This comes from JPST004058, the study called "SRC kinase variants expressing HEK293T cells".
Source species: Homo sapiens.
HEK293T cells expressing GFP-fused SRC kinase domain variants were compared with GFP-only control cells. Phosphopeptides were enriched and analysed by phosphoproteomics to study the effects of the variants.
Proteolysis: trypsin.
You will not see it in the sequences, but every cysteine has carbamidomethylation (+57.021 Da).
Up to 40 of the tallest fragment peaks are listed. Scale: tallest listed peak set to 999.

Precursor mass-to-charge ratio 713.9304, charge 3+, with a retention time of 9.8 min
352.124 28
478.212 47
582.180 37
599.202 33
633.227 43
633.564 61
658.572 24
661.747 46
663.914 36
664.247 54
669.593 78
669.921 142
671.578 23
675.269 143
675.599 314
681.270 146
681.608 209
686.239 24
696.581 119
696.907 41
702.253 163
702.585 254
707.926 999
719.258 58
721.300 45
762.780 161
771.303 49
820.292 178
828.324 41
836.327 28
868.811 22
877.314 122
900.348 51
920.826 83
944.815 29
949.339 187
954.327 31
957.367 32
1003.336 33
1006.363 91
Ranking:
* QNGSNDSDRYS[+79.9663]DNEEDSK: medium, 65%
* QNGSNDSDRY[+79.9663]SDNEEDSK: very low, 30%
Protein: Lamina-associated polypeptide 2, isoforms beta/gamma (TMPO, P42167) | Neutral mass: 2138.769 Da
Fragment matches (first sequence):
352.124 28 unassigned
478.212 47 y(4)
582.180 37 unassigned
599.202 33 b(6)-NH3
633.227 43 y(16)^3
633.564 61 y(16)^3 isotope
658.572 24 unassigned
661.747 46 y(10)^2
663.914 36 unassigned
664.247 54 unassigned
669.593 78 unassigned
669.921 142 unassigned
671.578 23 unassigned
675.269 143 unassigned
675.599 314 unassigned
681.270 146 p-H3PO4^3
681.608 209 p-H3PO4^3 isotope
686.239 24 b(7)-NH3
696.581 119 unassigned
696.907 41 unassigned
702.253 163 unassigned
702.585 254 unassigned
707.926 999 p-H2O^3
719.258 58 y(11)^2
721.300 45 y(6)
762.780 161 y(12)^2
771.303 49 y(13)-H3PO4^2
820.292 178 y(13)^2
828.324 41 y(14)-H3PO4^2
836.327 28 y(7)
868.811 22 y(14)-NH3^2
877.314 122 y(14)^2
900.348 51 y(16)-H3PO4^2
920.826 83 y(15)^2
944.815 29 b(16)-H2O^2
949.339 187 y(16)^2
954.327 31 unassigned
957.367 32 b(9)-NH3
1003.336 33 y(8)
1006.363 91 y(17)^2